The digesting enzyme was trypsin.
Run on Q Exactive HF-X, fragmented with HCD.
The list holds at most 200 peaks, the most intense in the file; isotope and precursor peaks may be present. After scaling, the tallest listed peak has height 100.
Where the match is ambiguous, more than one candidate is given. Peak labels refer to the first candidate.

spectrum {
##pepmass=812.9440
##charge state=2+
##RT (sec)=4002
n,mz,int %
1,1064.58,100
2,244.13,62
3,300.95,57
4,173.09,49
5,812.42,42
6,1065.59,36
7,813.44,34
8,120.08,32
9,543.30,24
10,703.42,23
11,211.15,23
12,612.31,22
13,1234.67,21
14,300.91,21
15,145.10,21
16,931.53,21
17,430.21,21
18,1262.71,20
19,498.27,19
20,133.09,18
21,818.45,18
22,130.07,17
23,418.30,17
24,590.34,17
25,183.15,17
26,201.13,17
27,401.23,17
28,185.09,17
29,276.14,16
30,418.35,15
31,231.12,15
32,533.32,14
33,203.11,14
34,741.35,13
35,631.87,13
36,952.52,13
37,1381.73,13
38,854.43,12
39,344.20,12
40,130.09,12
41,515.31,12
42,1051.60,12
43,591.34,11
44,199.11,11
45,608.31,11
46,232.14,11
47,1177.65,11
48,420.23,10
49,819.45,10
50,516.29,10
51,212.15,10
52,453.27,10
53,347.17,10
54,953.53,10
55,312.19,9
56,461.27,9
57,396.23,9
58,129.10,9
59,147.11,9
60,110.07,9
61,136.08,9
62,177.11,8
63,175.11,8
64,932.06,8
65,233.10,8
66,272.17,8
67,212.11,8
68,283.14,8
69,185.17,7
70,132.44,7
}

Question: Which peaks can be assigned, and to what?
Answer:
612.31  y5
741.35  y6 +E
854.43  y7 +L
1064.58  y9 +PI
1177.65  y10 +L
1234.67  y11 +G
1381.73  y12 +F
173.09  b2 +TA
244.13  b3 +A
430.21  b5-H2O
543.30  b6-H2O
145.10  a2
276.14  int AFG
347.17  int AAFG
453.27  int PILE
590.34  int PILEH
703.42  int PILEHI
110.07  imm(H)
120.08  imm(F)
591.34  int PILEH isotope

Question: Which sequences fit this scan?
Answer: TAAFGLPILEHIDLD (prob. 99%)

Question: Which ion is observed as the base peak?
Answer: m/z 1064.58 is y9: the last 9 residues (PILEHIDLD), charge 1+.

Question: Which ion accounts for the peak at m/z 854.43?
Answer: Ion y7 is the peak at m/z 854.43: the last 7 residues (LEHIDLD), charge 1+.

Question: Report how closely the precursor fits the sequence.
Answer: The calculated m/z equals 812.9327; accordingly, the error equals +13.9 ppm.

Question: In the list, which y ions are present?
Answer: y5, y6, y7, y9, y10, y11 and y12.